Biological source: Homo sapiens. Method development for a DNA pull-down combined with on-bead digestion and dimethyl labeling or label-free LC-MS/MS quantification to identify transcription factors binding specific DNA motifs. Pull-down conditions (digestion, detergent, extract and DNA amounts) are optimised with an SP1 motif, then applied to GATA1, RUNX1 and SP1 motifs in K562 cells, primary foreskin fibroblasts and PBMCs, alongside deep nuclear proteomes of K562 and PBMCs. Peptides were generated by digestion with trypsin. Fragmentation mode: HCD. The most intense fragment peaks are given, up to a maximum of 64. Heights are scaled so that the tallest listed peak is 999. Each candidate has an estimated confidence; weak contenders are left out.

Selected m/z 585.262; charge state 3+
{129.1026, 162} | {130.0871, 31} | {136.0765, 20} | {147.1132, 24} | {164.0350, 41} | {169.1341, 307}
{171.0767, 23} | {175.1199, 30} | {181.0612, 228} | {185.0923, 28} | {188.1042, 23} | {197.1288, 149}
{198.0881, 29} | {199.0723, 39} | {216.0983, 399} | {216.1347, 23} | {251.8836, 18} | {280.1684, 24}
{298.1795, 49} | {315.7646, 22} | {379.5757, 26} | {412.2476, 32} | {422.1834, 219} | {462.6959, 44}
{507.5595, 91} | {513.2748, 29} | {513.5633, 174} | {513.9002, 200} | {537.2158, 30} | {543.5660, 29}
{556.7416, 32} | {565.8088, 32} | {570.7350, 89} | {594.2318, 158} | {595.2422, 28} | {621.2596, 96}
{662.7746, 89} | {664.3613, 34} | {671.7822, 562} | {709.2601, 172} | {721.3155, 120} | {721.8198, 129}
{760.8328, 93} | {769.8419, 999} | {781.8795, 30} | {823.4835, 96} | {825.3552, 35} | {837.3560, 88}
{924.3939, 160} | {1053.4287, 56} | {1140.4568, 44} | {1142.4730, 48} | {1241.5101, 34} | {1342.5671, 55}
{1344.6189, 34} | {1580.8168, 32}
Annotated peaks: 769.84 y14++, 671.78 y12++, 216.10 b2, 169.13 PV-CO internal, 422.18 y3, 513.90 y14+++ isotope, 513.56 y14+++, 709.26 y6, 924.39 y8, 594.23 y5, 197.13 PV internal, 721.82 y13++ isotope, 721.32 y13++, 621.26 y11++, 760.83 y14-H2O++, 570.74 y10++, 662.77 y12-H2O++, 837.36 y7, 1053.43 y9, 1342.57 y12, 298.18 PVT internal, 462.70 y8++, 1140.46 y10, 199.07 b2-NH3, 825.36 y15-NH3++, 1241.51 y11, 537.22 y4, 175.12 y1, 513.27 b5, 198.09 b2-H2O, 280.17 PVT-H2O internal, 188.10 a2, 216.13 SK internal
Best candidate: SQPVTTSESKDGDSC[Carbamidomethyl]R (99%)
Modified residues: carbamidomethylation on C15
Monoisotopic mass: 1752.7585 Da
Matched intensity: 81%
Organism: Homo sapiens
Neutral mass: 1752.764 Da